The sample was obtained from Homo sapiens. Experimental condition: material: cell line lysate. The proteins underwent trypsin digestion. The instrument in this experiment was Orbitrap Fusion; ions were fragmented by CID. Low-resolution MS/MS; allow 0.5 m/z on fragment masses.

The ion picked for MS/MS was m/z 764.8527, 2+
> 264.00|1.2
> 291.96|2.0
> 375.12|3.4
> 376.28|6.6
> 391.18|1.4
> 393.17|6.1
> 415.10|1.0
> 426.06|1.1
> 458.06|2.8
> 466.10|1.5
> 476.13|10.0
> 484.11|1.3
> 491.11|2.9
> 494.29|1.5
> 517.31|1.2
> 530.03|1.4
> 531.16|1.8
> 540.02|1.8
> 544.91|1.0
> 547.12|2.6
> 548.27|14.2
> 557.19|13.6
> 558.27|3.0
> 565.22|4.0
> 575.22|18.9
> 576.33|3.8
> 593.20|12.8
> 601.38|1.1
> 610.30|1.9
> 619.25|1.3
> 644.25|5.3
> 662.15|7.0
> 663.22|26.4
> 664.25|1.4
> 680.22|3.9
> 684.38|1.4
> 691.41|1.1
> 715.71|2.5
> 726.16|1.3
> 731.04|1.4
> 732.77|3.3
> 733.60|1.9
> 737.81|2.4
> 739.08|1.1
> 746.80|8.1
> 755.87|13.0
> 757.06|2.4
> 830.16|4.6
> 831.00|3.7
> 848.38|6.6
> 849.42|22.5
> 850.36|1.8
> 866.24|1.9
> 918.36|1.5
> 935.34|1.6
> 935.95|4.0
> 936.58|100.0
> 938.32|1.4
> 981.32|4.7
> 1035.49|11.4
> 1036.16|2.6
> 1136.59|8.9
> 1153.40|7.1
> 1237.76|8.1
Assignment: C[Carbamidomethyl]MTTVSWDGDK[TMT6plex] (0.99)
Bonds covered: 8 of 10 | Taxon: Homo sapiens | Measured neutral mass: 1527.691 Da
Fragment annotation: 936.58 -> y6+, 663.22 -> y4+, 849.42 -> y5+, 575.22 -> b5-H2O+, 548.27 -> y3+, 755.87 -> precursor-H2O++, 593.20 -> b5+, 1035.49 -> y7+, 476.13 -> b4-H2O+, 1136.59 -> y8+, 1237.76 -> y9+, 1153.40 -> b10+, 662.15 -> b6-H2O+, 376.28 -> y1+, 848.38 -> b7-H2O+, 393.17 -> b3+, 981.32 -> b8+, 565.22 -> a5+, 680.22 -> b6+, 576.33 -> b5-H2O+ 13C, 375.12 -> b3-H2O+, 850.36 -> y5+ 13C, 664.25 -> y4+ 13C